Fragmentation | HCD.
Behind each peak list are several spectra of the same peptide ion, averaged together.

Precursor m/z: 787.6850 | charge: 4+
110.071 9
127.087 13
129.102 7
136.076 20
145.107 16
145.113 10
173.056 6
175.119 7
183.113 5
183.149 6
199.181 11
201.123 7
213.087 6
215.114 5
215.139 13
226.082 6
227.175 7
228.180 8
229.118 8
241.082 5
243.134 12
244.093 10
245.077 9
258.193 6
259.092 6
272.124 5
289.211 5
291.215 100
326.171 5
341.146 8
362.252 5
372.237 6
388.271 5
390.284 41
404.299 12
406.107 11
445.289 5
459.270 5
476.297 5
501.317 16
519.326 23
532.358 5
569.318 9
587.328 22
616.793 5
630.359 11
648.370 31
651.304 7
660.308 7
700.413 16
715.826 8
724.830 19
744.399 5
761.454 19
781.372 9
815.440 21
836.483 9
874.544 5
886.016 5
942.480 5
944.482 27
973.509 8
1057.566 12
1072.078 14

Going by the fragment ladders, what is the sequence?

The precursor ion (m/z 787.6850, charge 4+) has a neutral mass of 3146.711 Da.

From the C-terminus, the y series, with water plus one proton (19.018) as its origin:
y1 291.215: +272.197 = K(+144.10)
y2 390.284: +99.069 = V
y3 519.326: +129.042 = E
y4 648.370: +129.044 = E
y5 761.454: +113.084 = L/I
y6 874.544: +113.090 = L/I
The last y ion falls 2273.17 short of MH+, which corresponds to a stretch that the mass alone does not identify

b-ion series, N-terminus onward, starting at 1.007 (a proton):
b1 258.193: +257.186 = L/I with the terminal +144.10
b2 372.237: +114.044 = N
b3 459.270: +87.033 = S
b4 587.328: +128.058 = Q
b5 700.413: +113.085 = L/I
b6 815.440: +115.027 = D
b7 944.482: +129.042 = E
b8 1057.566: +113.084 = L/I

From b 1057.566, y 874.544 and the neutral mass: 1216.62 = a stretch that the mass alone does not identify

So far the sequence reads [iTRAQ4plex]-LNSQLDEL<gap 1216.62>LLEEVK[iTRAQ4plex], with masses in place of the unread parts. Each L may be isoleucine.

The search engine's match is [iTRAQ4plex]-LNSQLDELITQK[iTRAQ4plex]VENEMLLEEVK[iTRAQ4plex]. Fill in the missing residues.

- ITQK[iTRAQ4plex]VENEM: calculated 1216.624, observed 1216.62
Whole peptide: calculated 3146.711 Da, measured 3146.711.

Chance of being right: 0.99
Matched peaks:
| m/z | ion |
|---|---|
| 291.215 | y1 |
| 390.284 | y2 |
| 648.370 | y4 |
| 944.482 | b7 |
| 519.326 | y3 |
| 587.328 | b4 |
| 815.440 | b6 |
| 761.454 | y5 |
| 145.107 | cleaved tag |
| 700.413 | b5 |
| 501.317 | y3-H2O |
| 1072.078 | b16++ |
| 215.139 | internal IT |
| 1057.566 | b8 |
| 243.134 | internal EL |
| 199.181 | internal LI-CO |
| 630.359 | y4-H2O |
| 244.093 | internal EN |
| 836.483 | b12++ |
| 245.077 | internal DE |
| 569.318 | b4-H2O |
| 229.118 | internal LD |
| 227.175 | internal LI |
| 201.123 | internal LD-CO |
| 226.082 | internal EN-H2O |
| 372.237 | b2 |
| 259.092 | internal EE |
| 258.193 | b1 |
| 459.270 | b3 |
| 874.544 | y6 |
| 886.016 | b13++ |
| 241.082 | internal EE-H2O |